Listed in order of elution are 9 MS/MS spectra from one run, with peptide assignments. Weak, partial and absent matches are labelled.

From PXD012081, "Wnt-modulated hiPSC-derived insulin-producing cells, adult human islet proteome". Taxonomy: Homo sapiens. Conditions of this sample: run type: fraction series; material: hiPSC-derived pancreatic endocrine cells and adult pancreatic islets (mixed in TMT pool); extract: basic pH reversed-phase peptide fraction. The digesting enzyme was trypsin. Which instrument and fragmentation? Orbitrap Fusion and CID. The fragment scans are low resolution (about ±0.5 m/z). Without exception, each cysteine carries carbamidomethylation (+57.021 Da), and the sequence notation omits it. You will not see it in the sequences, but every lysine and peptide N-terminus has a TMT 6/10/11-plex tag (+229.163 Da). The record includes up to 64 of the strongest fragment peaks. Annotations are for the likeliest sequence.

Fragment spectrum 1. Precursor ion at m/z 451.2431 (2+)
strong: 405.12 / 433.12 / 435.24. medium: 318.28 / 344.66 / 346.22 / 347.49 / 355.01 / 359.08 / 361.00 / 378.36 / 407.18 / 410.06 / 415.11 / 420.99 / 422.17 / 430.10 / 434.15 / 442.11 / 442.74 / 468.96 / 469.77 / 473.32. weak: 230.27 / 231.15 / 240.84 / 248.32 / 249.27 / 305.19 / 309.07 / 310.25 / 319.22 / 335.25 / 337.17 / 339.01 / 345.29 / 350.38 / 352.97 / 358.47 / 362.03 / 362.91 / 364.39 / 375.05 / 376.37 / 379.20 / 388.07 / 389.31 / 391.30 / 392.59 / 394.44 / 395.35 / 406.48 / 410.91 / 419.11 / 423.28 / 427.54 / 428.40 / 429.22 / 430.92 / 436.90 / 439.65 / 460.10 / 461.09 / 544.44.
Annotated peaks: nothing assigned
ID: none found

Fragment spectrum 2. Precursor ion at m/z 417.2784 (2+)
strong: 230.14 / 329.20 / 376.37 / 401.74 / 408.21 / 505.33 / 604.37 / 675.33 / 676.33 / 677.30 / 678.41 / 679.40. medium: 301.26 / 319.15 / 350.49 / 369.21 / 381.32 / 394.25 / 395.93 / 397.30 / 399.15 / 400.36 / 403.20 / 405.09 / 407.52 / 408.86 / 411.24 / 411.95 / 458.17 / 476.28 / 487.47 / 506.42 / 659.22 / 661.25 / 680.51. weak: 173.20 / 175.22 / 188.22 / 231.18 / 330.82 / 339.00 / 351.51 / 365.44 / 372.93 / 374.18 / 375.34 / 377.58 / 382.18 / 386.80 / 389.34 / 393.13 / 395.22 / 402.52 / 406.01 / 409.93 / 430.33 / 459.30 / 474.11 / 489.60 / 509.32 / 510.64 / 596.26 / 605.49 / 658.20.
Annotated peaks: nothing assigned
ID: not identified

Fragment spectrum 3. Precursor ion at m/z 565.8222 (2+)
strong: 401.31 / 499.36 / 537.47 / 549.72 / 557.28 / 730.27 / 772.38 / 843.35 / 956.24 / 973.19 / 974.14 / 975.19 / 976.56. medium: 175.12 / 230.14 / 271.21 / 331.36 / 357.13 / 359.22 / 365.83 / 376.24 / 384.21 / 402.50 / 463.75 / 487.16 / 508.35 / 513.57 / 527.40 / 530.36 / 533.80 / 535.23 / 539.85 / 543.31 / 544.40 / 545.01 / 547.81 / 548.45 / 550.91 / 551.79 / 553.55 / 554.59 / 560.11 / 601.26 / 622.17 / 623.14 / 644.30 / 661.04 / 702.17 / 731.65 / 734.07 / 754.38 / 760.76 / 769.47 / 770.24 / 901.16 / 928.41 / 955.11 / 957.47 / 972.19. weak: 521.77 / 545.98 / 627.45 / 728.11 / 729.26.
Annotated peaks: 175.12 -> y1, 401.31 -> y3, 530.36 -> y4, 644.30 -> y5, 772.38 -> y6, 359.22 -> b1, 487.16 -> b2, 601.26 -> b3, 730.27 -> b4, 843.35 -> b5, 271.21 -> y2-17, 384.21 -> y3-17, 754.38 -> y6-18, 928.41 -> a6, 402.50 -> y3 isotope
ID: EQNELIR
Estimated probability: 90%
PTMs: only the fixed ones
Chemical formula: C45[13C]4H84N13[15N]O16
Cleavages seen: 6 of 6
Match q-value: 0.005
Species: Homo sapiens

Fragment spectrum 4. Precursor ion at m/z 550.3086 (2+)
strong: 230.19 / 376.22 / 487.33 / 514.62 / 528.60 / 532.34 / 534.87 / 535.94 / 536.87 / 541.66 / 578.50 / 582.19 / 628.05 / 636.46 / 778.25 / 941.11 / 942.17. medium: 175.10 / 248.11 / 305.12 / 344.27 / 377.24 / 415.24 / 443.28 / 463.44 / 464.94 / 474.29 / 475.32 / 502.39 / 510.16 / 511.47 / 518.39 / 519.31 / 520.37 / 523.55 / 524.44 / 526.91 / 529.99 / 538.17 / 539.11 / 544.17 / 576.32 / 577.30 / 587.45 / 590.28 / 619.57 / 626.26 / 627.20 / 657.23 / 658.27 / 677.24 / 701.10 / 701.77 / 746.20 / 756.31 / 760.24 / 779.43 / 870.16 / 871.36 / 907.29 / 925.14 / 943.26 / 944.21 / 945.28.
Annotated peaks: 175.10 -> y1, 510.16 -> y4, 657.23 -> y5, 756.31 -> y6, 344.27 -> b1, 443.28 -> b2, 590.28 -> b3, 677.24 -> b4, 778.25 -> b5, 305.12 -> y2-17, 760.24 -> b5-18, 415.24 -> a2, 658.27 -> y5 isotope, 779.43 -> b5 isotope
ID: NVFSTFR
Estimated probability: 80%

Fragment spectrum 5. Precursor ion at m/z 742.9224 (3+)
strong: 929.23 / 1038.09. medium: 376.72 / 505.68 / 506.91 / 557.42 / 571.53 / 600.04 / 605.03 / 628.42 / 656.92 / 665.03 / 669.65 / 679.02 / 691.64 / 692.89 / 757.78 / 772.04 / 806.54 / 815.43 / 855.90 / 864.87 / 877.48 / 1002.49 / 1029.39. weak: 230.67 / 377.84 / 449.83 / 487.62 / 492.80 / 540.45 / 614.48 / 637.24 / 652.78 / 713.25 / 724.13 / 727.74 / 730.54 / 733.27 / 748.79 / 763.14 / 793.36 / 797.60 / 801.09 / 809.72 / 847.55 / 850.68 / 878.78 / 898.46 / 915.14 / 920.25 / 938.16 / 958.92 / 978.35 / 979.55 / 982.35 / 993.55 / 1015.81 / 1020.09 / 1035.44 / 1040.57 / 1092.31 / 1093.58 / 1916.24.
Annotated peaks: nothing assigned
ID: no confident match

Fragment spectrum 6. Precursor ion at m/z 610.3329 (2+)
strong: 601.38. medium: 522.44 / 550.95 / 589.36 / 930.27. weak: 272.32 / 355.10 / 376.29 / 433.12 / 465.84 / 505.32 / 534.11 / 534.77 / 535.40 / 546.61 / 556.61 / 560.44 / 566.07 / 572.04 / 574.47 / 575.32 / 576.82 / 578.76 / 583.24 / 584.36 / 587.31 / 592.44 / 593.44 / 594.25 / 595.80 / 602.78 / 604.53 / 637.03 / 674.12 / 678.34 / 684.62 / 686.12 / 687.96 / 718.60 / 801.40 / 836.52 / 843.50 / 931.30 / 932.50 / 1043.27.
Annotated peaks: nothing assigned
ID: no peptide assigned

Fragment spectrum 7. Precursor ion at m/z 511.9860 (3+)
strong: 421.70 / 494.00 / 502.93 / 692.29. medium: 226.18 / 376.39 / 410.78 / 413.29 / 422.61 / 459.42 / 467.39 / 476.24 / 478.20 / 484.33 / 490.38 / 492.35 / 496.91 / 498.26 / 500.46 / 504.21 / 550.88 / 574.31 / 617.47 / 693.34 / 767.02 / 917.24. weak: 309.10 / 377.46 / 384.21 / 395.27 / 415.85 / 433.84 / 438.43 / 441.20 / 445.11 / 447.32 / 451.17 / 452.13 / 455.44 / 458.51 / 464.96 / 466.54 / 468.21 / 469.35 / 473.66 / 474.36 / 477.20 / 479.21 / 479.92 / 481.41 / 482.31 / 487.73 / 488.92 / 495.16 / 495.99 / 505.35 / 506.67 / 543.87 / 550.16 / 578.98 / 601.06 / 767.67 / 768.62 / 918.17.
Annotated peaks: 376.39 -> y1, 504.21 -> y2, 421.70 -> y5^2, 692.29 -> b4, 377.46 -> y1 isotope, 505.35 -> y2 isotope, 693.34 -> b4 isotope
ID: YSVIPQIQK
Estimated probability: 60%

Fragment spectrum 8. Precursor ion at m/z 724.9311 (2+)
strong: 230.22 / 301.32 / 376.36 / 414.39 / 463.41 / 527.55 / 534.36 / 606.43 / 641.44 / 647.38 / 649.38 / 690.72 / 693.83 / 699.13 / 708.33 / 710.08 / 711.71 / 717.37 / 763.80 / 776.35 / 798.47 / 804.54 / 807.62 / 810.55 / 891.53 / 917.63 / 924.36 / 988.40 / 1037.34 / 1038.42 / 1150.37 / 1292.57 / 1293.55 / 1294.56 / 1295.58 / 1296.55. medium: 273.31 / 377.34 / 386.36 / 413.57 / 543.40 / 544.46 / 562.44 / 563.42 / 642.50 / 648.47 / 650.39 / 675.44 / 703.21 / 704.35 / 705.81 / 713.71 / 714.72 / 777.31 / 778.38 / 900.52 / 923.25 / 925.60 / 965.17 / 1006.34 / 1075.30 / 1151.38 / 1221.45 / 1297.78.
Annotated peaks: nothing assigned
ID: no confident match

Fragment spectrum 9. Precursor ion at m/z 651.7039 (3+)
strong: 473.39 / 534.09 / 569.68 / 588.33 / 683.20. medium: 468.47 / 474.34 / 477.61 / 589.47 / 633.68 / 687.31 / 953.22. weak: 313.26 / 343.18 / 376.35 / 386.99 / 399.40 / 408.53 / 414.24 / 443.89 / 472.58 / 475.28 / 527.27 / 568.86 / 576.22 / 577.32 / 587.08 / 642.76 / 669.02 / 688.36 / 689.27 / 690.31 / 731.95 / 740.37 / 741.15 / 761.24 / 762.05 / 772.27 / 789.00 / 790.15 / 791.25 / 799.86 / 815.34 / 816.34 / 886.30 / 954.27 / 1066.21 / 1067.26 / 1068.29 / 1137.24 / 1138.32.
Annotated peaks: 376.35 -> y1, 473.39 -> y2, 588.33 -> y3, 687.31 -> y4, 815.34 -> y5, 886.30 -> y6, 790.15 -> b5, 953.22 -> b6, 477.61 -> b6^2, 534.09 -> b7^2, 569.68 -> b8^2, 633.68 -> b9^2, 683.20 -> b10^2, 740.37 -> b11^2, 468.47 -> b6-18^2, 474.34 -> y2 isotope, 589.47 -> y3 isotope, 688.36 -> y4 isotope, 791.25 -> b5 isotope, 816.34 -> y5 isotope, 954.27 -> b6 isotope
ID: SCVITYLAQVDPK selected as M+1
Estimated probability: 90%
PTMs: only the fixed ones
Chemical formula: C82[13C]8H148N18[15N]2O25S
Cleavages seen: 8 of 12